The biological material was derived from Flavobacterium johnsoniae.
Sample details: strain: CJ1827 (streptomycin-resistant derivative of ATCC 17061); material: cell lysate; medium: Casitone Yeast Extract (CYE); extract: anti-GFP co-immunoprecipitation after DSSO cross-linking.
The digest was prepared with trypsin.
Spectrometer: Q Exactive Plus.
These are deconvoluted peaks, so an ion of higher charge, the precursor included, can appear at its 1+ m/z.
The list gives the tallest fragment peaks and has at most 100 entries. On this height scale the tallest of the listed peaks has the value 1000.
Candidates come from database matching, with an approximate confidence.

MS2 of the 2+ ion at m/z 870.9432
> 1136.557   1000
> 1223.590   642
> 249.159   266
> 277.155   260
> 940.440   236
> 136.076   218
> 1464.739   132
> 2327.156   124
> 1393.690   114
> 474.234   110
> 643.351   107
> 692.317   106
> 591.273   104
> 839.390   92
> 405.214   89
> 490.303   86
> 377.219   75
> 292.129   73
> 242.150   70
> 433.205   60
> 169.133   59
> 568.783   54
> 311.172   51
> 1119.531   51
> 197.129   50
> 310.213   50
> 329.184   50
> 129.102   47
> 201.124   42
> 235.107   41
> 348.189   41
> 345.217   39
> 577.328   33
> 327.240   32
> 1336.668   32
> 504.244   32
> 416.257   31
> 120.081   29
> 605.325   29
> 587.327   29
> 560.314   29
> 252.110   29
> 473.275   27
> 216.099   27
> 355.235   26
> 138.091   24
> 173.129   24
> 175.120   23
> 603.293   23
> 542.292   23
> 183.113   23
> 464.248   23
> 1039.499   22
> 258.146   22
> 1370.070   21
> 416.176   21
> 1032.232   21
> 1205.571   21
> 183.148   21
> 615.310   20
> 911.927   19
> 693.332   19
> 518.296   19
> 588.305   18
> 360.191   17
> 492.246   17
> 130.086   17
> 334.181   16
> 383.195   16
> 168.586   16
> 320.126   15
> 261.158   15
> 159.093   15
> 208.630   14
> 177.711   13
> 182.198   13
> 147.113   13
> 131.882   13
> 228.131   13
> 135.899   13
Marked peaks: 147.113 y1 +K | 261.158 y2 +N | 433.205 y3 +D(cam) | 504.244 y4 +A | 591.273 y5 +S | 692.317 y6 +T | 839.390 y7 +F | 940.440 y8 +T | 1039.499 y9 +V | 1136.557 y10 +P | 568.783 y10++ | 1223.590 y11 +S | 1336.668 y12 +L | 1393.690 y13 +G | 1464.739 y14 +A | 277.155 b2 +LY | 348.189 b3 +A | 405.214 b4 +G | 518.296 b5 +L | 605.325 b6 +S | 129.102 y1-H2O | 130.086 y1-NH3 | 416.176 y3-NH3 | 1119.531 y10-NH3 | 1205.571 y11-H2O | 603.293 y11-H2O++ | 587.327 b6-H2O | 249.159 a2 | 377.219 a4 | 490.303 a5 | 169.133 int(PV-CO) | 173.129 int(LS-CO) | 183.113 int(LS-H2O) | 197.129 int(PV) | 201.124 int(LS) | 235.107 int(YA) | 242.150 int(AGL) | 258.146 int(GLS) | 292.129 int(YAG) | 329.184 int(AGLS) | 120.081 imm F | 136.076 imm Y
Candidate: LYAGLSPVTFTSAD(cam)NK, fairly confident
Elemental formula: C78H121N19O26 | Calculated monoisotopic mass: 1739.8730 Da | Error: -0.7 ppm | Matched intensity: 80% | Bond coverage: 14 of 15 | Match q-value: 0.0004 | Source protein: TonB-dependent Receptor Plug Domain (SAMN05444388_10978, A0A1M5S0F2) | Location: 828-843 | Species: Flavobacterium johnsoniae | Order not shown by the fragments: L1-Y2